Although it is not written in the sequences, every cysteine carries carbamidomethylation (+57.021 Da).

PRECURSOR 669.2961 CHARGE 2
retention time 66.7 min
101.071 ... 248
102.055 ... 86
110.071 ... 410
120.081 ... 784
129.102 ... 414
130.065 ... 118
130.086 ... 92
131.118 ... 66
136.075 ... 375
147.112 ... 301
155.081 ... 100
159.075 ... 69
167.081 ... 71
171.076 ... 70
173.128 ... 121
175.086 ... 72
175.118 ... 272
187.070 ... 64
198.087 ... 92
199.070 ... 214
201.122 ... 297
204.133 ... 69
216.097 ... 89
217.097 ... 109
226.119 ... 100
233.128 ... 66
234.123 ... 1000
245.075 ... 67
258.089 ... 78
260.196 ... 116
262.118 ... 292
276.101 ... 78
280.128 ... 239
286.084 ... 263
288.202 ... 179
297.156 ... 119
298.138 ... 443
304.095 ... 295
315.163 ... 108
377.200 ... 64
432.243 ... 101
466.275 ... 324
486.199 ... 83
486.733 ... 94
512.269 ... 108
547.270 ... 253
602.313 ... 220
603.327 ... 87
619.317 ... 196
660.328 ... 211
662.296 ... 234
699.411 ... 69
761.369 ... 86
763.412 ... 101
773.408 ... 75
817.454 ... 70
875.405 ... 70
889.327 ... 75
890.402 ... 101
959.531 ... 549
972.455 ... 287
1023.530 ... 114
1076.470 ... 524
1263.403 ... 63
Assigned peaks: 147.112: y1, 260.196: y2, 432.243: y4, 547.270: y5, 662.296: y6, 761.369: y7, 890.402: y8, 1076.470: y10, 262.118: b2, 129.102: y1-H2O, 130.086: y1-NH3, 234.123: a2, 102.055: imm E, 120.081: imm F
Best hit: NFGEEVDDGN[Deamidated]LK (0.95)
Modified residues: deamidation on N10 | Molecular formula: C56H84N14O24 | Theoretical neutral mass: 1336.5783 Da | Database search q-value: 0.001 | Protein match: Polyadenylate-binding protein (Pabpc4, Q6PHQ9) | Residues: 197-208 | Organism: Mus musculus

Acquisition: The sample was obtained from Mus musculus. Recorded for this sample: strain: Pkd1 flox/flox; Pax8rtTA; TetOCre; material: primary kidney cell culture; extract: anti-Anks3 immunoprecipitate, 75 kDa gel band. Protein digestion was performed with trypsin. The data come from Q Exactive Plus.